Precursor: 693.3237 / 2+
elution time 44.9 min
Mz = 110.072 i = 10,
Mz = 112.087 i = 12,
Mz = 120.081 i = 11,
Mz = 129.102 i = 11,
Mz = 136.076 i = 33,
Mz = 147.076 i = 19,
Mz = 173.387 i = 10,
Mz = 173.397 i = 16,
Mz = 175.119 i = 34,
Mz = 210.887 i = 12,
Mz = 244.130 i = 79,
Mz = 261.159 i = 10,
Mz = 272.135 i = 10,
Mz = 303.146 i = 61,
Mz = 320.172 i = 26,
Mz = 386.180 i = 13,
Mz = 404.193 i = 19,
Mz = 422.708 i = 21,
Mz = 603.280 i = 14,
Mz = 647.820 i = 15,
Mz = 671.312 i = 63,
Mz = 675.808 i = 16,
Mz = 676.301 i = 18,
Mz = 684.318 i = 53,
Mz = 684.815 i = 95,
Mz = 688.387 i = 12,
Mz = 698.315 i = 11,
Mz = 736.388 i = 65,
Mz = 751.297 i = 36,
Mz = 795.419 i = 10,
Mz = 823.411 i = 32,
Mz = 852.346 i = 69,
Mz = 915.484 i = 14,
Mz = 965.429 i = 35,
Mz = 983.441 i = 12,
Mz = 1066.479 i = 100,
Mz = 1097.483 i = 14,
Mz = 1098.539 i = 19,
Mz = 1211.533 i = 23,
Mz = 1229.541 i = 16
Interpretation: YRTITGMC[+57.0215]NNR
Est. probability: 99%
Mods: carbamidomethylation on C8
Elemental formula: C55H92N20O18S2
Protein's organism: Homo sapiens
Peaks accounted for: y(1) at 175.119; y(6) at 751.297; y(7) at 852.346; y(8) at 965.429; y(9) at 1066.479; b(2) at 320.172; b(7) at 823.411; b(8) at 983.441; b(9) at 1097.483; b(10) at 1211.533; y(2)-NH3 at 272.135; y(3)-NH3 at 386.180; y(10)-NH3 2+ at 603.280; b(2)-NH3 at 303.146; b(3)-NH3 at 404.193; a(7) at 795.419; p-H2O 2+ at 684.318; p-NH3 2+ at 684.815; Imm-R-NH3 at 112.087; Imm-Y at 136.076

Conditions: The sample was prepared from Homo sapiens. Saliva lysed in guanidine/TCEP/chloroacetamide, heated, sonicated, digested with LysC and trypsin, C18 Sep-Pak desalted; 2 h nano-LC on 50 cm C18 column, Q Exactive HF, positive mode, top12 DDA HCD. Experimental condition: material: stimulated saliva; extract: LysC and trypsin digest; method: nano-LC C18 reversed phase, Q Exactive HF, top12 DDA HCD. Proteins were proteolysed with trypsin. For these spectra the fragmentation method was HCD.